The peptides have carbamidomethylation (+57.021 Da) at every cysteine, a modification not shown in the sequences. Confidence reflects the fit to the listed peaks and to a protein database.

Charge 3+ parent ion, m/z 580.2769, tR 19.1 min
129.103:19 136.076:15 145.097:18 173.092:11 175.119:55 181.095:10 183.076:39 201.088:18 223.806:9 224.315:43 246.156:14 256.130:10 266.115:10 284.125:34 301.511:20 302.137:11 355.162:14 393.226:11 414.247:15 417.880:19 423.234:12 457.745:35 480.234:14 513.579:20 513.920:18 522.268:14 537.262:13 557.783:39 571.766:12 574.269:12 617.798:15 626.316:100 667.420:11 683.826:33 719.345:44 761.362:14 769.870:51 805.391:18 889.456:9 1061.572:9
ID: [Acetyl]-SATADHAEERTNPAAR
Confidence: almost certain, 99%
Molecular formula: C69H111N25O28 | Explained intensity: 69% | Bond coverage: 12 of 15 | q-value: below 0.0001 | Protein: DUF3052 domain-containing protein (OGH68_10710, A0ABY6I4L4) | Location: 2-17 | Organism: Streptomyces peucetius | Measured neutral mass: 1737.809 Da | Stretches of unproven order: R10-N12, P13-A14
Identified fragments: 626.316 = y(11)(2+) | 175.119 = y(1) | 769.870 = y(14)(2+) | 719.345 = y(13)(2+) | 557.783 = y(10)(2+) | 183.076 = b(2)-18 | 457.745 = y(8)(2+) | 284.125 = b(3)-18 | 683.826 = y(12)(2+) | 805.391 = y(15)(2+) | 201.088 = b(2) | 617.798 = y(11)-17(2+) | 414.247 = y(4) | 355.162 = b(4)-18 | 522.268 = y(9)(2+) | 246.156 = y(2) | 761.362 = y(14)-17(2+) | 537.262 = y(15)(3+) | 574.269 = precursor-18(3+) | 173.092 = a(2) | 302.137 = b(3) | 393.226 = y(7)(2+)

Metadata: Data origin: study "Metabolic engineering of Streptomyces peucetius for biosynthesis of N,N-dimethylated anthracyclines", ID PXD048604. The sample was taken from Streptomyces peucetius subsp. caesius. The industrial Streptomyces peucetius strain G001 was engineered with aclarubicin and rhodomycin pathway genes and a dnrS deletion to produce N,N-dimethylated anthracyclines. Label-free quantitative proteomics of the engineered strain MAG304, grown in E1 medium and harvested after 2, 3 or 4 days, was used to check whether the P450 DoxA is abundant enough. The digest was prepared with trypsin. Spectra were recorded on Q Exactive HF using HCD fragmentation.